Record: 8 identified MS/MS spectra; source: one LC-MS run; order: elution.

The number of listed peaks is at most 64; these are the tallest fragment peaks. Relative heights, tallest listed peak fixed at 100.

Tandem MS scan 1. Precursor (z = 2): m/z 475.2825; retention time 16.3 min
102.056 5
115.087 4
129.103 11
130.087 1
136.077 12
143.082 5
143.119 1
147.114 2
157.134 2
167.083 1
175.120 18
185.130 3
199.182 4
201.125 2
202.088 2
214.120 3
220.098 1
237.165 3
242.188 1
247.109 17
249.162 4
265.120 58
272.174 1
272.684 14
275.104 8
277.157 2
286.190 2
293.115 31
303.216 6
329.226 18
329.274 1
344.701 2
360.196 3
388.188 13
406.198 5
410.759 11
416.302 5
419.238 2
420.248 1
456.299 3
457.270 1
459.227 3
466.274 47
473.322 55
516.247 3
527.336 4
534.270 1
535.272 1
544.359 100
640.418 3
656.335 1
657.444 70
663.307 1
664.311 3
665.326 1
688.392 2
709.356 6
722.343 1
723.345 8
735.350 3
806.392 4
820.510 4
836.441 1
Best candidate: EYLAGLKR (confidence 99%)
Modified residues: none
Chemical formula: C43H72N12O12
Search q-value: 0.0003
Source protein: Sec translocon accessory complex subunit YajC (yajC, A0A4P6HQA4)
Peak identities:
y1 +R	175.120
y2 +K	303.216
y3 +L	416.302
y4 +G	473.322
y4^2	237.165
y5 +A	544.359
y5^2	272.684
y6 +L	657.444
y6^2	329.226
y7 +Y	820.510
y7^2	410.759
b2 +EY	293.115
b3 +L	406.198
y2-NH3	286.190
y4-NH3	456.299
y5-NH3	527.336
y6-NH3	640.418
b2-H2O	275.104
b3-H2O	388.188
b4-H2O	459.227
b5-H2O	516.247
a1	102.056
a2	265.120
p-H2O^2	466.274
internal-LA-CO	157.134
internal-LA	185.130
internal-LK	242.188
internal-YL-CO	249.162
internal-YL	277.157
imm. Y	136.077

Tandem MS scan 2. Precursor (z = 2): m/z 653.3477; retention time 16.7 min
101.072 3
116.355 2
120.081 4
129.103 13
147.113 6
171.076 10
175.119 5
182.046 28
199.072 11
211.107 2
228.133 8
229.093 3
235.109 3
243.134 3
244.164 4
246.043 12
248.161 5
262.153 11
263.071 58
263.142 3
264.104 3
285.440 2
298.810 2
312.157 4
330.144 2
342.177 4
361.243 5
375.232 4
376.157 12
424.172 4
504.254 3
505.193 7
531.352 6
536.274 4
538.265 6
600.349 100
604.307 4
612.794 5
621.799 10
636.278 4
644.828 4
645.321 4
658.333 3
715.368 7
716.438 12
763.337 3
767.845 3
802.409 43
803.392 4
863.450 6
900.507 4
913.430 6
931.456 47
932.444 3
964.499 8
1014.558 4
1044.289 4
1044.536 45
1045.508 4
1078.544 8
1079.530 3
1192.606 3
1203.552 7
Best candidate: INNTM(+15.99)GQGLLTK (confidence 90%)
Modified residues: oxidation on M5
Chemical formula: C54H96N16O19S
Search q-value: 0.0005
Source protein: Tryptophan synthase beta chain (trpB, A0A4P6HQK3)
Peak identities:
y1 +K	147.113
y2 +T	248.161
y3 +L	361.243
y5 +GL	531.352
y7 +GQ	716.438
y8 +M(+15.99)	863.450
y9 +T	964.499
y10 +N	1078.544
y11 +N	1192.606
b2 +IN	228.133
b3 +N	342.177
y1-H2O	129.103
y10-CH4SO	1014.558
b2-NH3	211.107
p-NH3^2	644.828
imm. Q	101.072
Apparently also in the isolation window: DM(+15.99)LESDPQISR, charge 2, m/z 653.80; its peaks: y1 175.119, y2 262.153, b2 263.071, y3 375.232, b4 505.193, y5 600.349, y6 715.368, y7 802.409, y9 1044.536

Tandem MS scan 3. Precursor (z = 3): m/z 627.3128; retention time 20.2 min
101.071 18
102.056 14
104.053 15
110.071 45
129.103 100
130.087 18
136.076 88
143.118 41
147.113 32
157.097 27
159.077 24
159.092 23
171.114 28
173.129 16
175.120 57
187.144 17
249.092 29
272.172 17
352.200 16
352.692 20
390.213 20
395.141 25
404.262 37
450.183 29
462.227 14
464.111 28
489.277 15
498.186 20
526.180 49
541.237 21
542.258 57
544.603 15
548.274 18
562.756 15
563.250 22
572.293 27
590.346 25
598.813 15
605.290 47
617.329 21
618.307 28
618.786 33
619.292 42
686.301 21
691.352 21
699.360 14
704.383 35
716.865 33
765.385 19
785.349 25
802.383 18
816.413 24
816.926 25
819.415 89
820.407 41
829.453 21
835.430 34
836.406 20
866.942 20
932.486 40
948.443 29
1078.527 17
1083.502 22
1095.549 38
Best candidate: M(+15.99)TAQHTVYIDNWTKR (confidence 99%)
Modified residues: oxidation on M1
Chemical formula: C82H126N24O25S
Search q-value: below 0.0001
Source protein: Penicillin-binding protein activator LpoB (C3Y92_18440, A0A4P6HUF1)
Peak identities:
y1 +R	175.120
y3 +TK	404.262
y4 +W	590.346
y5 +N	704.383
y5^2	352.692
y6 +D	819.415
y7 +I	932.486
y8 +Y	1095.549
y8^2	548.274
y11^2 +HTV	716.865
y13^2 +AQ	816.413
y14^2 +T	866.942
b2 +M(+15.99)T	249.092
b6	686.301
b7 +V	785.349
y6-NH3	802.383
y8-NH3	1078.527
imm. Q	101.071
imm. M	104.053
imm. H	110.071
imm. Y	136.076
imm. W	159.092

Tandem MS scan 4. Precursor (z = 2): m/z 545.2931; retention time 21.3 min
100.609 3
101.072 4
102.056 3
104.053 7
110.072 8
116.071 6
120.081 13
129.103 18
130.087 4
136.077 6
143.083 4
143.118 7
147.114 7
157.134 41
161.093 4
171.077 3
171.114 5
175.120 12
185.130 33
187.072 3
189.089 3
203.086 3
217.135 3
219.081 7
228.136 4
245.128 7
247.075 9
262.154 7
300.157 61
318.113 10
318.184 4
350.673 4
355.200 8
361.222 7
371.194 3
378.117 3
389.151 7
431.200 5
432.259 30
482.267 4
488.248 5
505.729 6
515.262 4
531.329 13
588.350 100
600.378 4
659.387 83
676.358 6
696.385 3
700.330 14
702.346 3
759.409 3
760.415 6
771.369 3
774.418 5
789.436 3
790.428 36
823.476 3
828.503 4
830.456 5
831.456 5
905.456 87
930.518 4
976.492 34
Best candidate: LADMAGVAVSR (confidence 99%)
Modified residues: none
Chemical formula: C45H80N14O15S
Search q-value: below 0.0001
Source protein: Sigma-54-dependent Fis family transcriptional regulator (C3Y92_01215, A0A4P6HFK0)
Peak identities:
y1 +R	175.120
y2 +S	262.154
y3 +V	361.222
y4 +A	432.259
y5 +V	531.329
y6 +G	588.350
y7 +A	659.387
y8 +M	790.428
y9 +D	905.456
y10 +A	976.492
b2 +LA	185.130
b3 +D	300.157
b4 +M	431.200
y2-NH3	245.128
a2	157.134
internal-VA-CO	143.118
internal-VA	171.114
internal-AD	187.072
internal-MA	203.086
internal-DM-CO	219.081
internal-AGV	228.136
internal-DM	247.075
internal-ADM	318.113
internal-ADMA	389.151
imm. M	104.053

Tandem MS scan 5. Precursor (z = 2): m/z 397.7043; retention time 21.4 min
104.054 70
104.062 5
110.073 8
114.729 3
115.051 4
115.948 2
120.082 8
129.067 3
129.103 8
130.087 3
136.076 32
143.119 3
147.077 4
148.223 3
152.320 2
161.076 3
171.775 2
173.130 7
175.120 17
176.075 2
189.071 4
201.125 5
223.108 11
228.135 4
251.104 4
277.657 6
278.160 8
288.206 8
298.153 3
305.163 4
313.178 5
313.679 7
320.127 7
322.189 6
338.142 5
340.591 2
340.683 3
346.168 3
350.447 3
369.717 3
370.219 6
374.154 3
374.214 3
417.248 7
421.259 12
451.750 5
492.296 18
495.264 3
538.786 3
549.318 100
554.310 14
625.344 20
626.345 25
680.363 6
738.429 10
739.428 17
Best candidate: GGMGAVFR (confidence 99%)
Modified residues: none
Chemical formula: C34H55N11O9S
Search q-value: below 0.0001
Source protein: Serine/threonine protein kinase (C3Y92_02900, A0A4P6HGN6)
Peak identities:
y1 +R	175.120
y2 +F	322.189
y3 +V	421.259
y4 +A	492.296
y5 +G	549.318
y6 +M	680.363
y6^2	340.683
b2 +GG	115.051
b5 +MGA	374.154
y2-NH3	305.163
internal-GA	129.067
internal-GM-CO	161.076
internal-GM	189.071
internal-GAV	228.135
imm. M	104.054
imm. F	120.082
Apparently also in the isolation window: LSSYLAHELR, charge 3, m/z 396.89; its peaks: b2 201.125, y2 288.206, y3 417.248, y4 554.310, y5 625.344, y6 738.429

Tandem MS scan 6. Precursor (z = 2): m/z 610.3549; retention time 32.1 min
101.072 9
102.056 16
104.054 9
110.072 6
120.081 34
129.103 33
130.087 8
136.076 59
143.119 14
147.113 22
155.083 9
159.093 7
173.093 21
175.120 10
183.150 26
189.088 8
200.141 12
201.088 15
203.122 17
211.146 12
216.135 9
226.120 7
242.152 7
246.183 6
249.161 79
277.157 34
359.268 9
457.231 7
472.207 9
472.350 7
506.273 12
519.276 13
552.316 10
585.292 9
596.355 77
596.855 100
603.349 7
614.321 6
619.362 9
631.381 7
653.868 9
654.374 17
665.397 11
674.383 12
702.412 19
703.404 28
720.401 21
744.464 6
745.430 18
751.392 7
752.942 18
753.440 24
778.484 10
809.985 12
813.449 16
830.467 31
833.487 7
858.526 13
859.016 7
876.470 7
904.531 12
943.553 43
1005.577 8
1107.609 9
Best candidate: LYLQDDILVK (confidence 99%)
Modified residues: none
Chemical formula: C57H94N12O17
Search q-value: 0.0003
Source protein: asparagine synthase (glutamine-hydrolyzing) (asnB, A0A4P6HJP7)
Peak identities:
y1 +K	147.113
y2 +V	246.183
y3 +L	359.268
y4 +I	472.350
y6 +DD	702.412
y7 +Q	830.467
y8 +L	943.553
b2 +LY	277.157
y1-H2O	129.103
y1-NH3	130.087
y7-NH3	813.449
a2	249.161
internal-DDIL	457.231
internal-LQDD	472.207
imm. Q	101.072
imm. Y	136.076

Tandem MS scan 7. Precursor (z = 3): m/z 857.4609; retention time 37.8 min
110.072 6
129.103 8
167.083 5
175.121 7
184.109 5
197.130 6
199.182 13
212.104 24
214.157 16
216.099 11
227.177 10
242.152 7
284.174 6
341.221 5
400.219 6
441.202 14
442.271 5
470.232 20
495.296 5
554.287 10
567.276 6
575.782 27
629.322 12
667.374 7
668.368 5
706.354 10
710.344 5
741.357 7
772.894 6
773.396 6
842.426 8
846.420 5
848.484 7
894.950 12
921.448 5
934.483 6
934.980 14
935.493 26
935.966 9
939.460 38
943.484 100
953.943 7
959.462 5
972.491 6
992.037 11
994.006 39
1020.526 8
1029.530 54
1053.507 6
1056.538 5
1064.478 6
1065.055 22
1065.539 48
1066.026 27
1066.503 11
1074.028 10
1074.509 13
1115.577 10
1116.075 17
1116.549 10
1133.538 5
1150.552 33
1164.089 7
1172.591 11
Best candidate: LLNTAATPPFPIEDRIDASEMLR (confidence 90%)
Modified residues: none
Chemical formula: C113H184N30O36S
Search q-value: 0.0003
Source protein: Aspartate--tRNA(Asp/Asn) ligase (aspS, A0A4P6HGZ5)
Peak identities:
y1 +R	175.121
y6	706.354
y8 +ID	934.483
y13^2	772.894
y14^2 +F	846.420
y15^2 +P	894.950
y16^2 +P	943.484
y17^2 +T	994.006
y18^2 +A	1029.530
y19^2 +A	1065.055
y20^2 +T	1115.577
y21^2 +N	1172.591
b2 +LL	227.177
b3 +N	341.221
b4 +T	442.271
y16-NH3^2	934.980
y18-H2O^2	1020.526
y19-NH3^2	1056.538
y21-NH3^2	1164.089
b5-H2O	495.296
b7-H2O	667.374
b7-NH3	668.368
a2	199.182
internal-NT	216.099
internal-LNTA	400.219
y13^2 13C	773.396
y20^2 13C	1116.075
Apparently also in the isolation window: QITDLLDAAGMKYHVYDETIPNPTDENVHK, charge 4, m/z 857.67; its peaks: b2 242.152, y2 284.174, y6 741.357, y8 939.460, y9 1053.507, y10 1150.552

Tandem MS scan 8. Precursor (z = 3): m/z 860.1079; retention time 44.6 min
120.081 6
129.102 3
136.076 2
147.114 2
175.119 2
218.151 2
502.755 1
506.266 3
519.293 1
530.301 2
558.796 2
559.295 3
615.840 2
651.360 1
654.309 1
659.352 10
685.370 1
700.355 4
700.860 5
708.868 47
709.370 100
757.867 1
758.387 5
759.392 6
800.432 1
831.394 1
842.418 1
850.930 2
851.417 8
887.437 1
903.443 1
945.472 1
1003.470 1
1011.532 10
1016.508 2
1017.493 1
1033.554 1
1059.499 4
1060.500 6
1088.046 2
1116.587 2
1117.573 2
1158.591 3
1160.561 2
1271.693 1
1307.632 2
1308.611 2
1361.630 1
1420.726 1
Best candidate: KYNIPAESAEGFLFPNTYLFTR (confidence 90%)
Modified residues: none
Chemical formula: C122H176N28O34
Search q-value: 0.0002
Source protein: Endolytic murein transglycosylase (mltG, A0A4V0YQL3)
Peak identities:
y1 +R	175.119
y6	800.432
y8 +PN	1011.532
y8^2	506.266
y9 +F	1158.591
y10 +L	1271.693
b4	519.293
b8	903.443
b11 +AEG	1160.561
b12 +F	1307.632
b12^2	654.309
b13 +L	1420.726
y11-H2O^2	700.860
imm. F	120.081
imm. Y	136.076

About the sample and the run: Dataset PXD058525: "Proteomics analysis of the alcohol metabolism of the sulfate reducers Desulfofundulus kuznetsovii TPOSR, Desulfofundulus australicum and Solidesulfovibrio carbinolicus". Sample details: material: cells; genotype: wild type; treatment: electron donor: methanol; dose: 20 mM; medium: sulfate basal medium with cobalt and vitamin B12; time: mid-exponential phase. Enzyme used for proteolysis: trypsin. Acquisition details: instrument Orbitrap Exploris 480, fragmentation HCD.